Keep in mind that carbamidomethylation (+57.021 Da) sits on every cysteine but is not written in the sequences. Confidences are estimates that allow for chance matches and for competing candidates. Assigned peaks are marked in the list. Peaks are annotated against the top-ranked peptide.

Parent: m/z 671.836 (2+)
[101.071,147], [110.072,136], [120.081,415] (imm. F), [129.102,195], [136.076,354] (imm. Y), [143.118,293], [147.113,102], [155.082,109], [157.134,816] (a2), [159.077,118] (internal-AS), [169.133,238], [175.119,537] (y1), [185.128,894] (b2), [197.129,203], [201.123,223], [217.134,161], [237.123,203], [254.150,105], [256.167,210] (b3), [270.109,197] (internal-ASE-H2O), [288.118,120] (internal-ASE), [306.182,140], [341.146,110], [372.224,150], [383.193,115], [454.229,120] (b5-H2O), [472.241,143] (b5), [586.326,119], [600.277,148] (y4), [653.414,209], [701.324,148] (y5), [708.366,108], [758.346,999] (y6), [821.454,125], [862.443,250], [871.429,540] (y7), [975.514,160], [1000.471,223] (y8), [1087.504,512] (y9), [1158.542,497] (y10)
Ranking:
- ALASEIGTYFDR, firm
Modifications: none; Theoretical neutral mass: 1341.6565 Da; Cleavages seen: 8 of 11; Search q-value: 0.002; Measured neutral mass: 1341.657 Da; Order not shown by the fragments: A1-L2, Y9-D11

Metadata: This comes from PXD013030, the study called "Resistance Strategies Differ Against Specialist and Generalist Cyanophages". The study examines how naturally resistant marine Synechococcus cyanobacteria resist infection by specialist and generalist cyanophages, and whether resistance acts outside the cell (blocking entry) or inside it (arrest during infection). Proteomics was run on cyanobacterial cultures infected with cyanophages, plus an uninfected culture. Sample conditions: organism: Synechococcus; treatment: cyanophage infection. The enzyme used for digestion was trypsin. Spectra were recorded on Q Exactive using HCD fragmentation.